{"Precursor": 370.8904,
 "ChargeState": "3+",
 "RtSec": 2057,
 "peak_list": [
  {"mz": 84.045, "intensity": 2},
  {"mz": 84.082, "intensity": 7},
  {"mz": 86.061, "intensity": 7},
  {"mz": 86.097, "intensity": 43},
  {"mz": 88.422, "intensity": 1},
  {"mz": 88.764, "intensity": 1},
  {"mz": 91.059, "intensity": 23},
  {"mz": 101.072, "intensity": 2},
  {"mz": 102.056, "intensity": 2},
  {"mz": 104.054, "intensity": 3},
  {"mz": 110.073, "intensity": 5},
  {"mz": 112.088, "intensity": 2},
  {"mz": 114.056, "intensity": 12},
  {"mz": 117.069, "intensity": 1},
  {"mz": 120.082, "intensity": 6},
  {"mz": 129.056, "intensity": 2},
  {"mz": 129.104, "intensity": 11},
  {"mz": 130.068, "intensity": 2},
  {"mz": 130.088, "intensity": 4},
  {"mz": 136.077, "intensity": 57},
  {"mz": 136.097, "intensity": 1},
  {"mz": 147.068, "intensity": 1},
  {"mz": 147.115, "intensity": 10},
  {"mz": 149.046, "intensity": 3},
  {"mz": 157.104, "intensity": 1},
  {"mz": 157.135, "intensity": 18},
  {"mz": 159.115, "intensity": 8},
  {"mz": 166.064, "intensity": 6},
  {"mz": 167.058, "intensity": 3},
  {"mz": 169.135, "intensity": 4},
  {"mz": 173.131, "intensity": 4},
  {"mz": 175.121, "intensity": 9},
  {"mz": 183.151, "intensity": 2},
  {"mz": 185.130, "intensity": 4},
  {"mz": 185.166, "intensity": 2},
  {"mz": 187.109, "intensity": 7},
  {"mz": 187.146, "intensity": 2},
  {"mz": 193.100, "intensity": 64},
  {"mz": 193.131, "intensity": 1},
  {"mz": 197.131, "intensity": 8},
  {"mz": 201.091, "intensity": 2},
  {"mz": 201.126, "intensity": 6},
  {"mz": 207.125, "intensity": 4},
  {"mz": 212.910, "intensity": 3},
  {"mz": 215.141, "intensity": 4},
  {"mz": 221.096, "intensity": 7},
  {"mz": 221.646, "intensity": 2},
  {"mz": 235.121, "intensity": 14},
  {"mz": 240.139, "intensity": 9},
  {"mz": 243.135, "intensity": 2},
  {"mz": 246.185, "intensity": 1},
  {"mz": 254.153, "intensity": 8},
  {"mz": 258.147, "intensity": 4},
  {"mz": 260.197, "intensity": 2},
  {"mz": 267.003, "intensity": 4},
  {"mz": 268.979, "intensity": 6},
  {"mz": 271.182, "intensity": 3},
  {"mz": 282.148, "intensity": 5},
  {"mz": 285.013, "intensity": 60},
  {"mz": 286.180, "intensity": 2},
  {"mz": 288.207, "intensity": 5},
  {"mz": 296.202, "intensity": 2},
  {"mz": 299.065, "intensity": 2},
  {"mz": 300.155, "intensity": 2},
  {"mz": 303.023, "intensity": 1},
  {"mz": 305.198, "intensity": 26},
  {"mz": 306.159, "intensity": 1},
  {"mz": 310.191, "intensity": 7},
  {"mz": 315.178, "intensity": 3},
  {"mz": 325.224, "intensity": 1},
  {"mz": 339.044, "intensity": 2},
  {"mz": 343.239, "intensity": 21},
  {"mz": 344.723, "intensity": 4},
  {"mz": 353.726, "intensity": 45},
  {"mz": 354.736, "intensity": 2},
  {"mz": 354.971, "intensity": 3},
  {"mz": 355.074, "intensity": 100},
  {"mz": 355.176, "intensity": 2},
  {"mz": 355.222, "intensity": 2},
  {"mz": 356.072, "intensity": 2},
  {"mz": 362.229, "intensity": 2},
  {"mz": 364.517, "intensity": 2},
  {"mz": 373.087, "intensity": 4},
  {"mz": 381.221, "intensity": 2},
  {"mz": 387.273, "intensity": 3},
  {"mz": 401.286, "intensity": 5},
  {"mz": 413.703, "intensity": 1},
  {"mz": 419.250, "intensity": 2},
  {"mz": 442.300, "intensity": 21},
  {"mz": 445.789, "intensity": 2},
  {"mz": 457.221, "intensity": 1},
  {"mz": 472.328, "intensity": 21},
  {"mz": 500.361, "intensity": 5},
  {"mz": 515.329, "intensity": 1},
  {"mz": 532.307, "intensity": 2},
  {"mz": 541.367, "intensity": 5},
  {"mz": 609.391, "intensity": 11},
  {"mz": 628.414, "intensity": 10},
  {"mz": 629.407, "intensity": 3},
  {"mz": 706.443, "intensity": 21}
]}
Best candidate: GYALPHAILR
Assignment confidence: very high, 99%
Monoisotopic mass: 1109.6346 Da | Mass error: +13.3 ppm | Explained intensity: 38% | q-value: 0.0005 | Precursor neutral mass: 1109.649 Da | Stretches of unproven order: G1-Y2, A3-L4
Annotated peaks: 193.100 -> a2, 136.077 -> imm Y, 353.726 -> y6++, 86.097 -> imm L/I, 305.198 -> y5++, 472.328 -> y4, 706.443 -> y6, 609.391 -> y5, 175.121 -> y1, 221.096 -> b2, 110.073 -> imm H, 401.286 -> y3, 288.207 -> y2, 271.182 -> y2-NH3, 445.789 -> y8++, 112.088 -> imm R-NH3, 306.159 -> PHA internal

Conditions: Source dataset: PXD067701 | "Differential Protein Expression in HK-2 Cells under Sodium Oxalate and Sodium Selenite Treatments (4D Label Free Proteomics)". Material from Homo sapiens was analysed. Recorded for this sample: strain: HK-2; material: cells. Enzymatic digestion was performed using trypsin. Instrument: Q Exactive, HCD.